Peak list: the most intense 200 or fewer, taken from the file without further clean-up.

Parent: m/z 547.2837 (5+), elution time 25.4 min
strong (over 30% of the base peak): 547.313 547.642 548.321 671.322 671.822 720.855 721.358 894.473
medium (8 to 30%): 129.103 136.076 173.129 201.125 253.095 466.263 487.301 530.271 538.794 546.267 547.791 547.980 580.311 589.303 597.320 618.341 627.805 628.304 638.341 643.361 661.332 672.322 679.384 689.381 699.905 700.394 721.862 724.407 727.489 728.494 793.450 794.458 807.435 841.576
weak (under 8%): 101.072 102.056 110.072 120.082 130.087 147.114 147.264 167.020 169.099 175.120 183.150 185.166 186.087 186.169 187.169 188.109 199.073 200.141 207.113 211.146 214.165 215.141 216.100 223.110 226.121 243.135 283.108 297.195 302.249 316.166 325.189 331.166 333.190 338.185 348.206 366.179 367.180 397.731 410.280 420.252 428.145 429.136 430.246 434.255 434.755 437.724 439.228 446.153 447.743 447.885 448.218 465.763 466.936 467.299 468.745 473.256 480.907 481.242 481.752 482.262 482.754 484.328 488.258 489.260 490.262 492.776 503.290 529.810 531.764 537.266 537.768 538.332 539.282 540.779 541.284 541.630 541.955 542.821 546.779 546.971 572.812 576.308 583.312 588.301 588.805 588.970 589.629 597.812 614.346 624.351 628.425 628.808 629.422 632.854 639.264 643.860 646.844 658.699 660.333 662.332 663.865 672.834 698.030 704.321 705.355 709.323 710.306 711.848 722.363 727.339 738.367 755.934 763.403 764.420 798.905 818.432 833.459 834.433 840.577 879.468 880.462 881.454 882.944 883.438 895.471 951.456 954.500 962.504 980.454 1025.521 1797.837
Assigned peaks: 175.120 (y1+ +R) | 333.190 (y3+ +AS) | 576.308 (y5+ +KD) | 705.355 (y6+ +E) | 833.459 (y7+ +K) | 962.504 (y8+ +E) | 481.752 (y8++) | 627.805 (y10++ +YE) | 671.322 (y11++ +S) | 447.885 (y11+++) | 720.855 (y12++ +V) | 480.907 (y12+++) | 798.905 (y14++ +GV) | 834.433 (y15++ +A) | 882.944 (y16++ +P) | 588.970 (y16+++) | 216.100 (b2+ +QS) | 446.153 (b4+ +DD) | 727.339 (b7+ +PLA) | 597.320 (b12++) | 646.844 (b13++ +V) | 316.166 (y3-NH3+) | 537.266 (y9-H2O++) | 711.848 (y12-H2O++) | 199.073 (b2-NH3+) | 428.145 (b4-H2O+) | 429.136 (b4-NH3+) | 639.264 (b6-NH3+) | 709.323 (b7-H2O+) | 710.306 (b7-NH3+) | 588.301 (b12-H2O++) | 588.805 (b12-NH3++) | 638.341 (b13-NH3++) | 101.072 (a1+) | 226.121 (internal-PAG) | 325.189 (internal-PAGV) | 410.280 (internal-PLAK) | 102.056 (imm. E) | 136.076 (imm. Y) | 448.218 (y11+++ isotope) | 481.242 (y12+++ isotope) | 537.768 (y9-H2O++ isotope) | 589.303 (y16+++ isotope) | 628.304 (y10++ isotope) | 628.808 (y10++ 2nd isotope) | 671.822 (y11++ isotope) | 672.322 (y11++ 2nd isotope) | 721.358 (y12++ isotope) | 721.862 (y12++ 2nd isotope) | 722.363 (y12++ 3rd isotope) | 883.438 (y16++ isotope)
Assignment: QSDDPLAKLPAGVVSYEEKEKDASR
P(correct): 99%
Modifications: none | Elemental formula: C117H190N32O43 | Theoretical neutral mass: 2731.3665 Da | Cleavages seen: 16 of 24 | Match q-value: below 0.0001 | Order taken from the database: Q1-S2, P5-A7, K8-L9, Y16-E17, K21-D22, A23-S24

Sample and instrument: Species: Acididesulfobacillus acetoxydans. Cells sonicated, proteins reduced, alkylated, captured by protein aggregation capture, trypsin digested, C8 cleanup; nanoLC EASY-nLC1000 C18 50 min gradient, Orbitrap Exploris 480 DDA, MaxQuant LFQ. Experimental condition: strain: DSM 29876; material: cells; medium: anoxic basal medium with glycerol and yeast extract; time: mid-exponential phase; treatment: nitrate as electron acceptor (20 mM nitrate). Protein cleavage by trypsin. Spectra were recorded on Orbitrap Exploris 480 using HCD fragmentation.